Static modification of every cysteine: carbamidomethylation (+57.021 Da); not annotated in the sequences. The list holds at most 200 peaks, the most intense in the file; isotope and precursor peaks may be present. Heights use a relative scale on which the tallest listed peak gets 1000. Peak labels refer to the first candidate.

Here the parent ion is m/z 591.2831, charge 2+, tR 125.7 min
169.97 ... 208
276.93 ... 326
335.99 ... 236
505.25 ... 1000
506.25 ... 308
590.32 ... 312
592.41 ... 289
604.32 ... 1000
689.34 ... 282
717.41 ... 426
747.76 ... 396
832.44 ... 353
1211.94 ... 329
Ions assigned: 505.25 is y4, 604.32 is y5 +V, 717.41 is y6 +L, 832.44 is y7 +D, 506.25 is y4 iso1
Best match: EGYDLVSGWR (very likely, 90%)
Modified residues: none
Mass error: +0.3 ppm
Explained intensity: 56%
Backbone bonds with an ion: 4 of 9
Order not shown by the fragments: E1-Y3, S7-R10

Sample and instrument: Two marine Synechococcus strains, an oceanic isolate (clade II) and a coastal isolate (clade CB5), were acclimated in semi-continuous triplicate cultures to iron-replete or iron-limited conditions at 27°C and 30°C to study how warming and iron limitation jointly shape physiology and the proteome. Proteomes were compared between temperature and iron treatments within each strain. Recorded for this sample: organism: Synechococcus sp; material: cells; medium: Aquil synthetic seawater. The sample was digested using trypsin. The spectra were recorded on Q Exactive.